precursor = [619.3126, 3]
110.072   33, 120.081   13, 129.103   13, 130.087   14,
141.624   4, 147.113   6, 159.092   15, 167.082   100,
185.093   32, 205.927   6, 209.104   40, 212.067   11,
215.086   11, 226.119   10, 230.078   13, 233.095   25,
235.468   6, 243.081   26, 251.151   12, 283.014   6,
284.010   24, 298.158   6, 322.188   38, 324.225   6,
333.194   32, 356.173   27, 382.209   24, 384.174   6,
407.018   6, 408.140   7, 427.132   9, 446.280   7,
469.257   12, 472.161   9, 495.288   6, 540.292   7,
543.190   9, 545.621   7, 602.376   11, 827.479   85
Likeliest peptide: EMNN[+0.9840]AFAHLPQGVIWK (low, 50%) or EMN[+0.9840]NAFAHLPQGVIWK (low, 40%)
Precursor neutral mass: 1854.916 Da
Peak labels (top candidate): y7 827.479, int(AHL) 322.188, imm. H 110.072, y2 333.194, int(FAH) 356.173, b2-18 243.081, a2 233.095, int(PQGV) 382.209, imm. W 159.092, y1-17 130.087, imm. F 120.081, y1-18 129.103, int(FAHL) 469.257, y5 602.376, b4-18 472.161, b5-18 543.190, y3 446.280, y1 147.113

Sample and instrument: The sample analysed here came from Homo sapiens. Digested with trypsin. How were the ions fragmented? By HCD.